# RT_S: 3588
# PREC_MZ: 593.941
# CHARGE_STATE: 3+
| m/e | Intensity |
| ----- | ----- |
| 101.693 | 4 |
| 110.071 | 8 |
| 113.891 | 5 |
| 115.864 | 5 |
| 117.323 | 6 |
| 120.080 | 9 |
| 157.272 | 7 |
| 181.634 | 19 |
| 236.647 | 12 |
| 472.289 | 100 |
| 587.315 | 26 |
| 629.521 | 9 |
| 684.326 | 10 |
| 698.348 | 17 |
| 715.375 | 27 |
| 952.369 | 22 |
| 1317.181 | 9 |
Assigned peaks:
m/z 472.29: y4
m/z 236.65: y4^2+
m/z 587.32: y5
m/z 715.38: y6
m/z 952.37: b8
m/z 698.35: y6-17
m/z 110.07: imm(H)
m/z 120.08: imm(F)
Shortlist:
  FGHYQM[Oxidation]DGLQDPLSR, 0.90
PTMs: oxidation on M6
Formula: C77H114N22O25S
Calculated mass: 1778.8046 Da
Intensity explained: 75%
Cleavages seen: 4 of 14
Precursor neutral mass: 1778.801 Da
Stretches of unproven order: F1-G8, P12-R15

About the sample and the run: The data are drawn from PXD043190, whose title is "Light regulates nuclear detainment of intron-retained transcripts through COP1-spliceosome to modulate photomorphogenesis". Source species: Arabidopsis thaliana. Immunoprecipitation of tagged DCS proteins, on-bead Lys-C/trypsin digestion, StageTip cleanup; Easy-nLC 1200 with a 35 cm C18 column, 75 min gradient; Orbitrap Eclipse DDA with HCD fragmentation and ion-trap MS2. Recorded for this sample: genotype: DCS3 overexpression (HA tag); treatment: immunoprecipitation bait DCS3 (HA tag). The peptides come from proteins digested with trypsin. Note that fragmentation was by HCD.